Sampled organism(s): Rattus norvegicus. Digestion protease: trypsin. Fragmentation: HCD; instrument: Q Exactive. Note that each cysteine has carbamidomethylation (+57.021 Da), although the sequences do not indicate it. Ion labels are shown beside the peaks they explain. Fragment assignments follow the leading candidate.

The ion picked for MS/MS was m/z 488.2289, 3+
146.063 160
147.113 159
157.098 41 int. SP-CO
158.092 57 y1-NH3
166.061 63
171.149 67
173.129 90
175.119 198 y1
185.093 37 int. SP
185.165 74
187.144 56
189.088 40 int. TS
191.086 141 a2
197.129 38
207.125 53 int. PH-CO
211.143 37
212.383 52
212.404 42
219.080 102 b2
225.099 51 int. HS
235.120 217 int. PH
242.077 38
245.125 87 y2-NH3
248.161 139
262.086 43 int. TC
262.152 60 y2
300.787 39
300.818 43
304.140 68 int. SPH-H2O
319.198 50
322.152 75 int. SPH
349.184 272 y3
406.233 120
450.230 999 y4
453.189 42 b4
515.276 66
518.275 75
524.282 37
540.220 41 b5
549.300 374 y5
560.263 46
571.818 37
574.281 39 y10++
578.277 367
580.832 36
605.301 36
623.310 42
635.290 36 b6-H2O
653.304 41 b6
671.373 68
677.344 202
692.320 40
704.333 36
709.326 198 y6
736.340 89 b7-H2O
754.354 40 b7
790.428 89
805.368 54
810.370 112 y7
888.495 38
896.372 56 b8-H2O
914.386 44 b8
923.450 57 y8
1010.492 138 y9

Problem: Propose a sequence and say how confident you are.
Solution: MSPHSLTCVTSSR (99%)
Probable co-eluting peptide: KVLEHTTHTLLVGDSATK, charge 4, m/z 488.27; its peaks: 147.113 (y1), 248.161 (y2), 319.198 (y3), 578.277 (y6), 677.344 (y7), 790.428 (y8)